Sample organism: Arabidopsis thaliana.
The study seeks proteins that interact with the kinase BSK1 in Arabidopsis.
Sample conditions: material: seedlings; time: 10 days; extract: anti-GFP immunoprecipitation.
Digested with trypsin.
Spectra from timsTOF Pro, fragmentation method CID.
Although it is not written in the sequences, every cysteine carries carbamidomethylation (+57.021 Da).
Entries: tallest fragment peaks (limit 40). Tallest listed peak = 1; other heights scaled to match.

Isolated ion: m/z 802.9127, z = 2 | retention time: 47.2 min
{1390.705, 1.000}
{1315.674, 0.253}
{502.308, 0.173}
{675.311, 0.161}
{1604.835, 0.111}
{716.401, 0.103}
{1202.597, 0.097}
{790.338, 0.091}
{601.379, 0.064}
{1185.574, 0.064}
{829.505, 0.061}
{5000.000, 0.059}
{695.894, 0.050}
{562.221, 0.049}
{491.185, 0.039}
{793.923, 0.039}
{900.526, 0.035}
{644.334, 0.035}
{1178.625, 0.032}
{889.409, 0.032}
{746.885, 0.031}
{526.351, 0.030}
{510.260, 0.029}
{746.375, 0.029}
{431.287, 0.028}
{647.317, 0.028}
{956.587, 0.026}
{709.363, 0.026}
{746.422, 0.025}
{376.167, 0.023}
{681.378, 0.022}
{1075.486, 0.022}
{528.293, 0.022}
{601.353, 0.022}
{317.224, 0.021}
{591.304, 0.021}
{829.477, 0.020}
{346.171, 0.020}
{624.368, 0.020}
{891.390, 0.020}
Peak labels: 317.224 y3 +KIG, 502.308 y5 +AN, 601.379 y6 +V, 716.401 y7 +D, 829.477 y8 +L, 900.526 y9 +A, 1178.625 y11 +YD, 647.317 y12^2+ +D, 1390.705 y13 +P, 746.375 y14^2+ +T, 793.923 precursor-H2O^2+, 1604.835 precursor, 491.185 int PDYD, 562.221 int PDYDA, 675.311 int PDYDAL
Interpretation: LTPDYDALDVANKIG
Estimated confidence: 99%
Chemical formula: C71H113N17O25; Calculated mass: 1603.8094 Da; Share of listed intensity explained: 63%; Cleavages seen: 10 of 14; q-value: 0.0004; Neutral mass: 1603.811 Da; Cleavage: one end was not made by the enzyme